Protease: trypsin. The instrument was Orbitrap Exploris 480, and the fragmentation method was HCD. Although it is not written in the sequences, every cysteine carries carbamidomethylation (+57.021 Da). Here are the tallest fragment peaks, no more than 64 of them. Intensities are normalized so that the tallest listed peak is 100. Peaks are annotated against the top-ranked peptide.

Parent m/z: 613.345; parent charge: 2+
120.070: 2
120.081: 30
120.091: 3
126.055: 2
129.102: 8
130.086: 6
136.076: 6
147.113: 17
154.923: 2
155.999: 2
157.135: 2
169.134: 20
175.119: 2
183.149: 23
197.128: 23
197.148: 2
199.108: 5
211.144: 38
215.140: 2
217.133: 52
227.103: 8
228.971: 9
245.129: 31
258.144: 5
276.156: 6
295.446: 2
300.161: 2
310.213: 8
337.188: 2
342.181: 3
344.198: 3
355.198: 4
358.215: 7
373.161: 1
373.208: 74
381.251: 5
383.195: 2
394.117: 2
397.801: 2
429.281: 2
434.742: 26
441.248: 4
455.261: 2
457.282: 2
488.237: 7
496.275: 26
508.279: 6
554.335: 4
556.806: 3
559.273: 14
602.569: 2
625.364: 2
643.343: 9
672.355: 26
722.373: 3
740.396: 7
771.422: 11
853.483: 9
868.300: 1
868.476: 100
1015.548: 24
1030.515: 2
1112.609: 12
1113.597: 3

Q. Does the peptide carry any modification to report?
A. No reportable modification.

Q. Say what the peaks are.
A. {"147.113": "y1 +K", "276.156": "y2 +E", "373.208": "y3 +P", "488.237": "y4 +D", "559.273": "y5 +A", "672.355": "y6 +I", "771.422": "y7 +V", "868.476": "y8 +P", "434.742": "y8²⁺", "1015.548": "y9 +F", "508.279": "y9²⁺", "1112.609": "y10 +P", "556.806": "y10²⁺", "211.144": "b2 +IP", "358.215": "b3 +F", "455.261": "b4 +P", "554.335": "b5 +V", "853.483": "b8 +IAD", "129.102": "y1-H2O", "130.086": "y1-NH3", "258.144": "y2-H2O", "355.198": "y3-H2O", "183.149": "a2", "169.134": "internal PV-CO", "197.128": "internal PV", "199.108": "internal PE-CO", "217.133": "internal PF-CO", "227.103": "internal PE", "245.129": "internal PF", "310.213": "internal PVI", "342.181": "internal PFP", "344.198": "internal FPV", "381.251": "internal PVIA", "441.248": "internal PFPV", "457.282": "internal FPVI", "496.275": "internal PVIAD", "120.081": "Imm-F"}

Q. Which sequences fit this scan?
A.
* IPFPVIADPEK [almost certain, 99%]

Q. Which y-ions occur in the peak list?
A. y1, y2, y3, y4, y5, y6, y7, y8, y9 and y10.

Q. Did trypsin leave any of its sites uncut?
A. Missed cleavages: none.

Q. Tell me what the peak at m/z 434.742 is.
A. m/z 434.742 = y8²⁺; the last 8 residues (PVIADPEK), charge 2+.